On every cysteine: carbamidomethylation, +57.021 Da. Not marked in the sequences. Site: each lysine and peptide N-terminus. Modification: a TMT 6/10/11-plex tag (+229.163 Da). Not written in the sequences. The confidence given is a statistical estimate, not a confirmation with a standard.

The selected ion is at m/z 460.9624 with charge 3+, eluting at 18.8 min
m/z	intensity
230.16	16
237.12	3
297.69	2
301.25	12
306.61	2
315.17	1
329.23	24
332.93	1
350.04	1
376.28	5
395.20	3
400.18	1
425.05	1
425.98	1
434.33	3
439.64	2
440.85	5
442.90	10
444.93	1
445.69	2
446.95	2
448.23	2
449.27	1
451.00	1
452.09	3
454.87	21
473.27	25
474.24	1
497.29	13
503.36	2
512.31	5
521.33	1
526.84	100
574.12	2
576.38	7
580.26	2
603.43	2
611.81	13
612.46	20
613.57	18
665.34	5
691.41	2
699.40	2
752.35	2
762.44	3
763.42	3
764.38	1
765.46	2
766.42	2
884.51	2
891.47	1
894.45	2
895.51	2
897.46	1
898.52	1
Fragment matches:
y1 +K	376.28
y2 +P	473.27
y2 2+	237.12
y6	884.51
y6 2+	442.90
y8 2+ +PA	526.84
b1 +V	329.23
b3 +PA	497.29
b5 +PA	665.34
b7 2+ +SR	454.87
b8 2+ +P	503.36
y3-NH3	612.46
y4-NH3	699.40
b4-H2O	576.38
a1	301.25
y2 M+1	474.24
Rank 1: VPAPASRPK
Estimated confidence: very high
Mods: only the fixed ones | Monoisotopic mass: 1379.8655 Da | Explained intensity: 69% | Backbone bonds with an ion: 5 of 8 | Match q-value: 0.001 | Source protein: Rho guanine nucleotide exchange factor 1 (ARHGEF1, Q92888) | Location: 764-772 | Protein's organism: Homo sapiens | Measured neutral mass: 1379.865 Da

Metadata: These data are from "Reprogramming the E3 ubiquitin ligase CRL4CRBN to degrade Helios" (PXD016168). The sample analysed here came from Homo sapiens. The sample: run type: fraction series; strain: Jurkat; material: cells; health: T-cell acute lymphoblastic leukemia cell line; time: 4 hours; tmt channels: vehicle (DMSO) x3, ALV1 1 µM, ALV2 1 µM; fraction: 2. Enzymatic digestion was performed using trypsin. The measurements used Orbitrap Fusion Lumos as the mass spectrometer and CID for fragmentation. MS2 resolution: low (0.5 m/z tolerance).